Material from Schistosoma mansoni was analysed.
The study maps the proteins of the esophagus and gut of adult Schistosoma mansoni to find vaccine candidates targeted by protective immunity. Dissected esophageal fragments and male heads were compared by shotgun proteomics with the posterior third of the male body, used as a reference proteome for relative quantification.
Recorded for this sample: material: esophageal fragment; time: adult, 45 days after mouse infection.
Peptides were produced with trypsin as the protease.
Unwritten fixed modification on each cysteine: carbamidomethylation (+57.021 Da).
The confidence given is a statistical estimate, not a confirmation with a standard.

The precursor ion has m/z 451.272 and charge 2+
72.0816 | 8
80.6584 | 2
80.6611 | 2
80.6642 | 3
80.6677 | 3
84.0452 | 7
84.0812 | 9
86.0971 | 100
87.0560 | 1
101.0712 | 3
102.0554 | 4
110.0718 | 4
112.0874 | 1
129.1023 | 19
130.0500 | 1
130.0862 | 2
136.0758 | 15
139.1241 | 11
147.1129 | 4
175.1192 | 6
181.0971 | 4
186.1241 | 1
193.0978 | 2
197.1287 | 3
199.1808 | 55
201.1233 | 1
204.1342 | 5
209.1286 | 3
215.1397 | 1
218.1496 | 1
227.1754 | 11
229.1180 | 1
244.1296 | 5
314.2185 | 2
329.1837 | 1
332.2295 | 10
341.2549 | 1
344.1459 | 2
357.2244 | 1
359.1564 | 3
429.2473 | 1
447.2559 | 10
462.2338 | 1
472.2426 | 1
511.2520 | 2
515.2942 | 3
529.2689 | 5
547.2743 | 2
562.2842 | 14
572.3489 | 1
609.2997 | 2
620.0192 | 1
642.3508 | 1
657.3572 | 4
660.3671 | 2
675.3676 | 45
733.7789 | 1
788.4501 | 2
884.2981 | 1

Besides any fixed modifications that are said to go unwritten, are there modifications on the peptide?
No, nothing to report.

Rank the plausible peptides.
1) LIIDDKGK | 99%

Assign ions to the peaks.
86.10 immonium L/I | 199.18 a2 | 675.37 y6 | 129.10 y1-H2O | 562.28 y5 | 227.18 b2 | 332.23 y3 | 447.26 y4 | 84.08 immonium K-NH3 | 244.13 int. DK | 204.13 y2 | 657.36 y6-H2O | 147.11 y1 | 359.16 int. DDK | 788.45 y7 | 130.09 y1-NH3 | 314.22 y3-H2O | 344.15 int. IDD | 329.18 y6-H2O++ | 429.25 y4-H2O | 201.12 int. ID-CO | 229.12 int. ID | 472.24 int. IDDK | 186.12 y2-H2O